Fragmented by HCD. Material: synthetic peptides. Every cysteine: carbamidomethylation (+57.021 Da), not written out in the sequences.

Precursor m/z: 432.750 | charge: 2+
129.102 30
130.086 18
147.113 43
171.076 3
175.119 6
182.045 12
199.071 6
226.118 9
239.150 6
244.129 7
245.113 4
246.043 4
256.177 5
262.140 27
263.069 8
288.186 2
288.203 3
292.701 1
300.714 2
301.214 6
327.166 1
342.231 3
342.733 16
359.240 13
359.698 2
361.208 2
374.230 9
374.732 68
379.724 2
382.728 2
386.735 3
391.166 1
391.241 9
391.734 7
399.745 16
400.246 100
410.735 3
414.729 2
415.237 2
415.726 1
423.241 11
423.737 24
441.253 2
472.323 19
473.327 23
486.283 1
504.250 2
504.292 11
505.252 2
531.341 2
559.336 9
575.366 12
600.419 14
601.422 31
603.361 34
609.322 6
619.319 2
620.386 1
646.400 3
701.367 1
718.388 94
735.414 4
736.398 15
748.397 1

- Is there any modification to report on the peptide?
  No, none.

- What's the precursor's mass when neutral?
  863.485 Da; that is (m/z − 1.00728) times 2.

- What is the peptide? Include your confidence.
  VRFTVDK - fairly confident

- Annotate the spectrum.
  129.102 = y1-H2O; 130.086 = y1-NH3; 147.113 = y1; 239.150 = b2-NH3; 244.129 = y2-H2O; 245.113 = y2-NH3; 256.177 = b2; 262.140 = y2; 359.698 = b6^2; 361.208 = y3; 486.283 = b4-H2O; 504.292 = b4; 575.366 = a5; 603.361 = b5; 609.322 = y5; 701.367 = b6-NH3; 718.388 = b6; 748.397 = y6-NH3

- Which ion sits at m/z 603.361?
  m/z 603.361 = b5; the first 5 residues (VRFTV), charge 1+.